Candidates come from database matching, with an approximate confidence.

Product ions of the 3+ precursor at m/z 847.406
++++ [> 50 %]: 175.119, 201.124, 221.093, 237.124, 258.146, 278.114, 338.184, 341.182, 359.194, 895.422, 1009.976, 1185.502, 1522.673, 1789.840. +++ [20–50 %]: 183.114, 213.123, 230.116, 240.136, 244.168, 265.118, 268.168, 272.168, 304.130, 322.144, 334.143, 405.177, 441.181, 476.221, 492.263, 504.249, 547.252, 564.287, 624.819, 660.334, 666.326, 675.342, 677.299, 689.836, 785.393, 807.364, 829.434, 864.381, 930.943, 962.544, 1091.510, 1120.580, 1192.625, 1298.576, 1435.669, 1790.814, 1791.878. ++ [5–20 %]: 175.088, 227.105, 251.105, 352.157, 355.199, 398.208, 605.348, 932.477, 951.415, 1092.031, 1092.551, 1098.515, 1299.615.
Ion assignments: [(221.093, "y1+ +W[+15.9949]"), (278.114, "y2+ +G"), (441.181, "y3+ +Y"), (1185.502, "y11+"), (1298.576, "y12+ +I"), (1522.673, "y14+ +SH"), (1789.840, "y17+ +PAV"), (895.422, "y17++"), (930.943, "y18++ +A"), (1009.976, "y20++ +SA"), (1091.510, "y21++ +Y"), (258.146, "b3+ +SAV"), (359.194, "b4+ +T"), (240.136, "b3-H2O+"), (341.182, "b4-H2O+"), (504.249, "b5-H2O+"), (230.116, "int. SAA"), (268.168, "int. PAV"), (304.130, "int. YSA-H2O"), (322.144, "int. YSA"), (338.184, "int. SHI"), (355.199, "int. PAVS")]
Possible sequences:
1. SAVTYSAAPAVSHISFSGHGATYGW[+15.9949]	0.40
Measured neutral mass: 2539.196 Da

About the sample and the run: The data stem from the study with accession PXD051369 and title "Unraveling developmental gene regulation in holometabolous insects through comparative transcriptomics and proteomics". Sample origin: Bombyx mori. Sample details: material: whole animal; time: pupa, day 3 post-pupation; stage: pupa. Proteins were proteolysed with trypsin. Measured on Orbitrap Exploris 480 (HCD).